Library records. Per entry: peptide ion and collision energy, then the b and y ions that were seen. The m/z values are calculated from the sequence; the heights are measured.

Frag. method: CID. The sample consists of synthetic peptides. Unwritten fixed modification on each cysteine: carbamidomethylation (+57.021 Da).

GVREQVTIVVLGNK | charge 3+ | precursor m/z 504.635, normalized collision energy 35
147.113 16 y1
157.097 17 b2
157.103 17 b3^2
216.134 12 y4^2
261.156 100 y2
313.198 46 b3
315.203 108 y6^2
318.177 534 y3
335.188 107 b6^2
371.745 116 y7^2
385.711 267 b7^2
422.269 238 y8^2
431.261 710 y4
442.241 678 b4
442.253 678 b8^2
471.803 93 y9^2
530.330 462 y5
541.322 651 b10^2
570.299 92 b5
597.864 999 b11^2
600.353 76 y11^2
626.375 117 b12^2
629.398 559 y6
669.368 219 b6
678.404 48 y12^2
683.396 204 b13^2
742.482 150 y7
770.416 86 b7
843.530 85 y8
883.500 80 b8
942.598 4 y9
982.568 34 b9
1081.636 7 b10

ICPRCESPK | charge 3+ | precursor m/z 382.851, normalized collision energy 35
147.113 2 y1
166.102 1 y3^2
244.166 3 y2
264.142 2 b4^2
274.122 139 b2
310.639 1 y5^2
331.198 6 y3
344.157 1 b5^2
371.175 4 b3
388.690 1 y6^2
408.678 2 b6^2
437.216 999 y7^2
452.194 4 b7^2
460.240 1 y4
500.721 3 b8^2
517.231 211 y8^2
620.271 1 y5
687.307 1 b5
776.372 1 y6
816.349 1 b6
873.425 1 y7
903.381 1 b7

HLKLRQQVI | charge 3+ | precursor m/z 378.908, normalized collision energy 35
132.102 62 y1
231.170 19 y2
246.668 1 b4^2
251.150 39 b2
322.198 2 y5^2
324.719 23 b5^2
359.229 2 y3
379.245 1 b3
388.748 14 b6^2
442.787 6 y7^2
452.777 134 b7^2
487.287 1 y4
492.329 1 b4
499.329 33 y8^2
502.312 999 b8^2
643.389 2 y5
648.430 1 b5
756.473 1 y6
776.489 1 b6
884.568 1 y7

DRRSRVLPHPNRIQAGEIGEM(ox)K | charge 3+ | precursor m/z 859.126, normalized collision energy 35
258.138 4 b4^2
272.135 22 b2
294.148 31 y2
297.152 5 y5^2
336.188 5 b5^2
390.184 5 y7^2
428.236 256 b3
442.265 9 b7^2
480.212 34 y4
515.268 13 b4
546.274 8 y10^2
559.320 43 b9^2
593.296 200 y5
607.847 78 b10^2
624.324 7 y11^2
664.868 26 b11^2
671.370 17 b5
681.346 12 y12^2
722.339 34 y6
729.872 25 y13^2
770.438 30 b6
779.360 153 y7
799.461 999 b13^2
846.928 68 y15^2
850.398 235 y8
863.490 14 b14^2
899.009 29 b15^2
903.470 42 y16^2
927.520 67 b16^2
953.004 48 y17^2
978.456 52 y9
980.575 23 b8
992.041 106 b17^2
1031.055 118 y18^2
1048.583 177 b18^2
1074.571 229 y19^2
1077.094 49 b19^2
1091.540 60 y10
1117.634 15 b9
1141.615 71 b20^2
1152.621 224 y20^2
1214.687 55 b10
1230.672 17 y21^2
1247.641 81 y11
1328.729 9 b11
1361.684 11 y12
1458.737 23 y13
1595.796 4 y14
1692.849 5 y15
1805.933 2 y16
1905.001 2 y17

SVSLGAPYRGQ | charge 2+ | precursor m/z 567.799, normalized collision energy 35
187.108 72 b2
204.098 6 y2
274.140 54 b3
346.180 3 y6^2
360.199 31 y3
374.690 6 y7^2
387.224 49 b4
431.233 24 y8^2
444.245 70 b5
466.253 60 b9^2
474.749 300 y9^2
494.764 39 b10^2
515.282 217 b6
523.262 22 y4
524.283 16 y10^2
612.335 8 b7
620.315 999 y5
691.352 220 y6
748.374 572 y7
775.398 57 b8
861.458 70 y8
931.500 53 b9
948.490 180 y9
988.521 34 b10
1047.558 1 y10

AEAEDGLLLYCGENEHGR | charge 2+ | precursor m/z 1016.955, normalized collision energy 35
369.199 77 y3
401.167 9 b4
498.242 47 y4
516.194 28 b5
561.225 18 y9^2
573.215 13 b6
612.285 120 y5
617.767 23 y10^2
674.309 24 y11^2
686.299 72 b7
730.851 11 y12^2
741.327 39 y6
759.362 308 y13^2
798.349 285 y7
799.383 235 b8
816.875 97 y14^2
881.397 57 y15^2
901.388 2 b16^2
912.467 101 b9
916.915 232 y16^2
929.899 5 b17^2
958.380 581 y8
981.437 12 y17^2
1075.531 55 b10
1121.443 999 y9
1234.527 683 y10
1235.561 473 b11
1292.583 6 b12
1347.611 425 y11
1421.625 21 b13
1460.695 35 y12
1517.717 101 y13
1535.668 9 b14
1632.744 28 y14
1664.711 22 b15
1761.786 5 y15
1801.770 64 b16
1832.823 3 y16
1858.791 17 b17

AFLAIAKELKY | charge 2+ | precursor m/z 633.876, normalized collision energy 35
182.081 8 y1
219.113 304 b2
310.176 172 y2
332.197 555 b3
358.229 66 b7^2
376.221 20 y6^2
403.234 590 b4
423.260 265 y3
432.763 41 y7^2
468.282 109 y8^2
479.292 1 b9^2
516.318 275 b5
524.824 586 y9^2
543.340 120 b10^2
552.303 510 y4
587.355 168 b6
598.358 70 y10^2
680.398 303 y5
715.450 63 b7
751.435 698 y6
844.493 527 b8
864.519 498 y7
935.556 460 y8
957.577 999 b9
1048.640 157 y9
1085.672 88 b10
1195.708 1 y10

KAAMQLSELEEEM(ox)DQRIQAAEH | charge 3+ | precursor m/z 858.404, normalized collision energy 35
271.176 5 b3
278.130 14 y5^2
285.119 32 y2
322.183 10 b6^2
356.156 50 y3
402.217 44 b4
412.722 39 y7^2
427.194 91 y4
430.221 4 b8^2
476.752 160 y8^2
530.276 38 b5
534.265 51 y9^2
551.284 21 b10^2
555.252 57 y5
607.783 40 y10^2
643.360 83 b6
668.336 88 y6
672.304 74 y11^2
680.327 51 b12^2
730.392 66 b7
801.347 125 y13^2
811.358 47 b14^2
824.437 116 y7
875.387 22 b15^2
922.410 35 y15^2
952.496 77 y8
953.438 113 b16^2
965.926 235 y16^2
972.518 87 b9
1009.980 78 b17^2
1022.468 186 y17^2
1067.523 37 y9
1074.009 109 b18^2
1086.497 164 y18^2
1101.561 111 b10
1109.528 160 b19^2
1145.046 331 b20^2
1152.018 90 y19^2
1187.536 296 y20^2
1209.567 999 b21^2
1214.558 50 y10
1223.055 243 y21^2
1230.604 51 b11
1343.601 18 y11
1359.646 49 b12
1472.643 30 y12
1506.682 5 b13
1601.686 3 y13
1621.708 66 b14
1749.767 4 b15
1843.813 1 y15
1930.845 3 y16

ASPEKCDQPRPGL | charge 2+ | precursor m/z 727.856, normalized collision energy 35
256.129 1 b3
286.176 25 y3
334.198 3 y6^2
337.152 8 b6^2
385.172 10 b4
442.277 23 y4
458.695 4 b8^2
507.221 6 b9^2
513.267 7 b5
535.774 130 y9^2
539.330 176 y5
585.272 63 b10^2
600.296 29 y10^2
648.822 999 y11^2
662.309 28 b12^2
667.389 238 y6
673.297 48 b6
692.338 94 y12^2
782.416 59 y7
788.324 134 b7
916.383 63 b8
942.446 199 y8
1013.436 4 b9
1070.541 49 y9
1169.537 46 b10
1199.584 19 y10
1296.636 19 y11

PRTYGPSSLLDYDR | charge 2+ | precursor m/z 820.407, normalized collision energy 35
254.161 29 b2
290.146 10 y2
355.209 10 b3
380.193 1 b7^2
423.709 7 b8^2
441.222 4 y7^2
453.209 552 y3
480.251 6 b9^2
518.272 19 b4
533.264 12 y9^2
568.236 39 y4
575.294 33 b5
594.306 22 b11^2
643.307 3 y11^2
672.346 12 b6
675.838 10 b12^2
681.320 26 y5
733.352 29 b13^2
759.378 15 b7
771.881 53 y13^2
794.404 48 y6
846.410 23 b8
881.436 28 y7
959.495 30 b9
968.468 11 y8
1065.521 82 y9
1072.579 88 b10
1122.543 107 y10
1187.605 999 b11
1285.606 54 y11
1350.669 32 b12
1386.654 144 y12
1465.696 414 b13

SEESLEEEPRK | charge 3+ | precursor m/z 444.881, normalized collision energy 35
147.113 6 y1
152.111 1 y2^2
200.637 36 y3^2
217.082 999 b2
265.158 53 y4^2
303.214 5 y2
346.124 94 b3
394.201 82 y6^2
400.267 105 y3
433.157 301 b4
450.743 66 y7^2
529.309 56 y4
593.765 20 b10^2
623.302 287 y10^2
658.352 77 y5
675.283 16 b6
787.394 33 y6
804.326 19 b7
900.479 4 y7
933.368 4 b8
987.511 1 y8

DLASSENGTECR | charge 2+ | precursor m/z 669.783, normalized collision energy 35
229.118 171 b2
300.155 252 b3
335.150 211 y2
387.187 161 b4
433.177 16 y7^2
464.192 240 y3
474.219 45 b5
476.693 57 y8^2
520.209 206 y9^2
555.728 999 y10^2
565.240 111 y4
603.262 238 b6
612.270 78 y11^2
622.261 365 y5
717.305 136 b7
736.304 592 y6
774.326 65 b8
865.347 368 y7
875.374 88 b9
952.379 552 y8
1004.417 113 b10
1039.411 709 y9
1110.448 278 y10
1164.447 56 b11

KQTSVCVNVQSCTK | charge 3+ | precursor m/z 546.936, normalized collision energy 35
223.124 11 b4^2
248.115 45 y4^2
248.160 45 y2
257.161 66 b2
312.145 64 y5^2
352.673 199 b6^2
358.208 31 b3
361.679 113 y6^2
402.208 175 b7^2
408.191 172 y3
418.700 259 y7^2
445.241 150 b4
459.229 367 b8^2
468.234 195 y8^2
495.223 564 y4
508.763 999 b9^2
572.793 290 b10^2
597.784 46 y10^2
616.309 176 b11^2
623.282 910 y5
641.300 37 y11^2
691.824 50 y12^2
696.324 38 b12^2
704.340 176 b6
722.350 256 y6
746.848 173 b13^2
755.853 41 y13^2
803.408 123 b7
836.393 339 y7
917.451 83 b8
935.461 65 y8
1016.519 63 b9
1095.492 5 y9

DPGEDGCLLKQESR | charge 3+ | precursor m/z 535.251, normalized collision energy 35
175.119 6 y1
196.100 9 y3^2
213.087 63 b2
260.130 8 y4^2
262.151 96 y2
270.108 38 b3
324.177 36 y5^2
380.719 36 y6^2
391.194 18 y3
399.151 102 b4
437.261 36 y7^2
514.178 58 b5
517.277 44 y8^2
519.252 71 y4
543.250 1 b10^2
545.787 156 y9^2
571.199 8 b6
603.301 311 y10^2
607.280 25 b11^2
647.347 30 y5
667.822 185 y11^2
671.801 91 b12^2
696.333 999 y12^2
715.317 8 b13^2
731.230 9 b7
744.859 123 y13^2
760.431 14 y6
844.314 14 b8
873.515 5 y7
957.398 26 b9
1085.493 4 b10
1090.567 1 y9